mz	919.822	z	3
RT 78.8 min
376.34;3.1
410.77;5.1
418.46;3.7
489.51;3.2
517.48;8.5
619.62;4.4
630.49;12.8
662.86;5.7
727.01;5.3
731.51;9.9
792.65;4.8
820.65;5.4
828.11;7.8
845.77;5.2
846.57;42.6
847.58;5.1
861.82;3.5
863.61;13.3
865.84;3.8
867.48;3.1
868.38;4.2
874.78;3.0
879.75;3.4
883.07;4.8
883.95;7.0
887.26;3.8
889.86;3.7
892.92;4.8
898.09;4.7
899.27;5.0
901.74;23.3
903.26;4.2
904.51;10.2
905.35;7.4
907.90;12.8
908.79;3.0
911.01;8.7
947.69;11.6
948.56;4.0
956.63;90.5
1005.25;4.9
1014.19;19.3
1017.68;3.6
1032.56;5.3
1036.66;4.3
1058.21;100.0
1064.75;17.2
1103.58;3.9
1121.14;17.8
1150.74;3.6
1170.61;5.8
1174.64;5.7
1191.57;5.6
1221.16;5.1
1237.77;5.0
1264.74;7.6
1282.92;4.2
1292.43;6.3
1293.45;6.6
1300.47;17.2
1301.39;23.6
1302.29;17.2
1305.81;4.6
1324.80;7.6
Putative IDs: {"[+229.1629]-STVLTN[+0.9840]GEAAMQSSNSESK[+229.1629]K[+229.1629]": "98%"}
Elemental formula: C106[13C]12H200N27[15N]3O42S; Calculated mass: 2756.4471 Da; Share of listed intensity explained: 49%; Bond coverage: 16 of 19; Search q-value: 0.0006
Matched peaks:
y1: 376.34
y3: 820.65
y5: 1036.66
y6: 1150.74
y7: 1237.77
y8: 1324.80
y9²⁺: 727.01
y10²⁺: 792.65
y11²⁺: 828.11
y12²⁺: 863.61
y14²⁺: 956.63
y15²⁺: 1014.19
y16²⁺: 1064.75
y17²⁺: 1121.14
y18²⁺: 1170.61
y19²⁺: 1221.16
b2: 418.46
b3: 517.48
b4: 630.49
b5: 731.51
b6: 846.57
b8: 1032.56
b9: 1103.58
b10: 1174.64
b11: 1305.81
y14-H2O²⁺: 947.69
b6 iso1: 847.58

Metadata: Sample: Homo sapiens. The peptides come from proteins digested with trypsin. Fragmentation by CID; spectra measured on Orbitrap Fusion Lumos. Fragment masses are of low resolution, good to about 0.5 m/z.